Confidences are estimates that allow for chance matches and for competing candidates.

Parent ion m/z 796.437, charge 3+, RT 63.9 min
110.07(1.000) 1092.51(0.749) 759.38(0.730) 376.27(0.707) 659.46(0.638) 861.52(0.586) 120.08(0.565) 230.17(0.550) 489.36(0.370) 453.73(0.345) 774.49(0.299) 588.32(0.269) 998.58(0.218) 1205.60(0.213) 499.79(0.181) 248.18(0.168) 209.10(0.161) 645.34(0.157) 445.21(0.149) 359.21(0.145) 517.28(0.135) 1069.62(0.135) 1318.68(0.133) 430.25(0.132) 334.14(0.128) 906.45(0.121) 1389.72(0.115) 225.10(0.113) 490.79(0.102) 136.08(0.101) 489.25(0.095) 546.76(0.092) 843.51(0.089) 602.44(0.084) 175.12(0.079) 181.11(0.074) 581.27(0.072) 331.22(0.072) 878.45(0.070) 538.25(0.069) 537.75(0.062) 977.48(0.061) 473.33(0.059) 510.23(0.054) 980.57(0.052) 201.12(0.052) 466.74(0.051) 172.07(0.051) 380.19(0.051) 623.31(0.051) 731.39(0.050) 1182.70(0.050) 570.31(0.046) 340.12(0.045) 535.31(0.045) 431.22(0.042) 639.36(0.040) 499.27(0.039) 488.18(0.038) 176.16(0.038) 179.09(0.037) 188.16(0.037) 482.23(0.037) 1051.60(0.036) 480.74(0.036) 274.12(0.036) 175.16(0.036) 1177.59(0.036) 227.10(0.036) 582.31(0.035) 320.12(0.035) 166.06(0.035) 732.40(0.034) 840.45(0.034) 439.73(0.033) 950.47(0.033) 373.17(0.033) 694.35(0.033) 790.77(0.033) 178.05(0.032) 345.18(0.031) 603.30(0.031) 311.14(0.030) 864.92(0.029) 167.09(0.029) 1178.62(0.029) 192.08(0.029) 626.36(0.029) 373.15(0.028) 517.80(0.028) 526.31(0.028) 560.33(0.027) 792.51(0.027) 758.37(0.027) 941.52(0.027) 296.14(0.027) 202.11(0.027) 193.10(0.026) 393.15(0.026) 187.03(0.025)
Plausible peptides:
#1 [TMT6plex]-EASAGNFADLLAHSDGLIK[TMT6plex] (confident, 99%)
PTMs: a TMT 6/10/11-plex tag on the N-terminus and a TMT 6/10/11-plex tag on K19
Calculated mass: 2386.2898 Da
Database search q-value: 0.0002
Measured neutral mass: 2386.289 Da
Residues the ladder does not order: none
Assignments:
- H immonium, 110.07
- b9, 1092.51
- b6, 759.38
- y1, 376.27
- y4, 659.46
- y6, 861.52
- F immonium, 120.08
- whole tag, 230.17
- y2, 489.36
- y5, 774.49
- b4, 588.32
- y7, 998.58
- b10, 1205.60
- y7²⁺, 499.79
- int AH, 209.10
- b5, 645.34
- b1, 359.21
- b3, 517.28
- y8, 1069.62
- b11, 1318.68
- b2, 430.25
- int FAD, 334.14
- b7, 906.45
- b12, 1389.72
- int HS, 225.10
- y7-H2O²⁺, 490.79
- y6-H2O, 843.51
- y3, 602.44
- int AH-CO, 181.11
- a1, 331.22
- a7, 878.45
- b8, 977.48
- y7-H2O, 980.57
- int GN, 172.07
- a6, 731.39
- y9, 1182.70
- b4-H2O, 570.31
- int HSD, 340.12
- y8²⁺, 535.31
- b3-H2O, 499.27
- y8-H2O, 1051.60
- int SDGL, 373.17
- precursor-NH3³⁺, 790.77
- b15²⁺, 864.92
- y8-H2O²⁺, 526.31
- a4, 560.33
- int AHS, 296.14

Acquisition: The proteins were cleaved with trypsin.